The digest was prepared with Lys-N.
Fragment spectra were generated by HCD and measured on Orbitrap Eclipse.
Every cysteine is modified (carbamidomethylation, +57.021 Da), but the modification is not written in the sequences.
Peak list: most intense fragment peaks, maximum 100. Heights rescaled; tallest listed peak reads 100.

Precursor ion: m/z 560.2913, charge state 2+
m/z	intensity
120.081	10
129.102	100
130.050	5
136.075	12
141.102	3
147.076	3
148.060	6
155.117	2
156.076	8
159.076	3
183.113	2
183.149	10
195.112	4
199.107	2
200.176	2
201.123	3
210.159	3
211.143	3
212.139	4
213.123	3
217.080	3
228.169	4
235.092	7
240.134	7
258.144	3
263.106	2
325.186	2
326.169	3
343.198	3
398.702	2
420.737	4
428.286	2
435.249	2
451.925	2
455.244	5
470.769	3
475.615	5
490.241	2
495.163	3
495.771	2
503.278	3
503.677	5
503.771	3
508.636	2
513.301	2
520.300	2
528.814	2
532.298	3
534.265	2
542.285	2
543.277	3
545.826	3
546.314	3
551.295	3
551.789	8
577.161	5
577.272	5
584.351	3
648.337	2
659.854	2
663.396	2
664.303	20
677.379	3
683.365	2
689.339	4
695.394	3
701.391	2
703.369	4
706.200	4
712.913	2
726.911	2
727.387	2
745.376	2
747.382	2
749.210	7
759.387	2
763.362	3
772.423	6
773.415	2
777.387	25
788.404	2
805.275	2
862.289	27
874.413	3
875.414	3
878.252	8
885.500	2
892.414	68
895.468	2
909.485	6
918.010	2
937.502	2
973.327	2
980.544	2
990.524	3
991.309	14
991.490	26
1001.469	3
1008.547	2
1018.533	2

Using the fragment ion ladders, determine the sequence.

The precursor, m/z 560.2913 with charge state 2+, has neutral mass 1118.568 Da.

Beginning at water plus a proton (19.018), read the y ions from the C-terminus:
y1 148.060: +129.042 = E
y3 490.241: +342.181 = a mass that would fit R + W
y4 577.272: +87.031 = S
y5 664.303: +87.031 = S
y6 777.387: +113.084 = L/I
y7 892.414: +115.027 = D
y8 991.490: +99.076 = V
Subtract the last y ion from the whole peptide (MH+): 128.09 = K

b ions, from the N-terminus, starting at a proton (1.007):
b2 228.169: +227.162 = a mass that would fit K + V
b3 343.198: +115.029 = D

The steps fix KVDLSS<gap 342.181>E, where a mass stands for residues that they leave open. I and L are not distinguished.

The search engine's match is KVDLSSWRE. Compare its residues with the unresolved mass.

342.181 = WR (calculated 342.180)
Peptide mass: 1118.572 Da (calculated).

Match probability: 99%
Fragment ions: 130.050 is y1-H2O; 148.060 is y1; 200.176 is a2; 210.159 is b2-H2O; 211.143 is b2-NH3; 228.169 is b2; 325.186 is b3-H2O; 326.169 is b3-NH3; 343.198 is b3; 490.241 is y3; 551.295 is precursor-H2O++; 577.272 is y4; 664.303 is y5; 759.387 is y6-H2O; 777.387 is y6; 874.413 is y7-H2O; 892.414 is y7; 991.490 is y8